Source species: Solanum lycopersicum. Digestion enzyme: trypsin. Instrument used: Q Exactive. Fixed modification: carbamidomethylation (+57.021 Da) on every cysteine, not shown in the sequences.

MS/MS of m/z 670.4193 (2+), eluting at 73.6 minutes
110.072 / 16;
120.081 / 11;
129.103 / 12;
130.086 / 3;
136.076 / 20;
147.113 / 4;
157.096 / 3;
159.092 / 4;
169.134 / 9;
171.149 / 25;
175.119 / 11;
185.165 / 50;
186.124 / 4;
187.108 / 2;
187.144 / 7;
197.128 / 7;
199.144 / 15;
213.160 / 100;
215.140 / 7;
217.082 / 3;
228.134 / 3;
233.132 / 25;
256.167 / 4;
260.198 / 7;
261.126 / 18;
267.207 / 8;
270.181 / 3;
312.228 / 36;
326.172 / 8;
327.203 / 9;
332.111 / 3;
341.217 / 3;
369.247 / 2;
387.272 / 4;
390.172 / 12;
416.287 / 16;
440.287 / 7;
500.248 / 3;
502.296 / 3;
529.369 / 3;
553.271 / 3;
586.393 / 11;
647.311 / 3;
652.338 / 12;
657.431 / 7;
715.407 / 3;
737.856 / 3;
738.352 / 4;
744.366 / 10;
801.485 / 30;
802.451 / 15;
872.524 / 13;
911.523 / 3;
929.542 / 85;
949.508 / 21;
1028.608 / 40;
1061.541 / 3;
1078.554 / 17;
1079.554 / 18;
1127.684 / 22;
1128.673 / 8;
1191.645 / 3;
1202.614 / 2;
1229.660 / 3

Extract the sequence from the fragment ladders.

Precursor record: m/z 670.4193 | charge 2+ | neutral mass 1338.824 Da.

y ions, from the C-terminus, starting at water plus a proton (19.018):
y1 147.113: +128.095 = K
y2 260.198: +113.085 = L/I
y 416.287: +156.089 = a gap that could be R, or G + V
y 529.369: +113.082 = L/I
y 586.393: +57.024 = G
y 657.431: +71.038 = A
y 801.485: +144.054 = a gap that could be G + S
y 872.524: +71.039 = A
y 929.542: +57.018 = G
y 1028.608: +99.066 = V
y 1127.684: +99.076 = V
Remainder from the last y ion to MH+: 212.15 = a gap that could be L/I + V

b series (read from the N-terminus; start 1.007, a proton):
b2 213.160: +212.153 = a gap that could be L/I + V
b3 312.228: +99.068 = V

These singly charged ions give only part of the sequence: [212.153 Da]VVGA[144.054 Da]AGL[156.089 Da]LK. L stands for leucine or isoleucine, which have the same mass.

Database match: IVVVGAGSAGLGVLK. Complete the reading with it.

- IV: calculated 212.152, observed 212.153
- GS: calculated 144.053, observed 144.054
- GV: calculated 156.090, observed 156.089
Total: 1338.823 Da calculated, 1338.824 Da from the precursor.

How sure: 99%
Assigned peaks: 213.160: b2+ | 929.542: y11+ | 185.165: a2+ | 1028.608: y12+ | 312.228: b3+ | 801.485: y9+ | 171.149: int(VV-CO) | 1127.684: y13+ | 416.287: y4+ | 199.144: int(VV) | 872.524: y10+ | 129.103: y1-H2O+ | 586.393: y6+ | 327.203: int(VVGA) | 657.431: y7+ | 260.198: y2+ | 147.113: y1+ | 256.167: int(VVG) | 130.086: y1-NH3+ | 911.523: y11-H2O+ | 270.181: int(LGV) | 529.369: y5+ | 228.134: int(VGA) | 157.096: int(VG)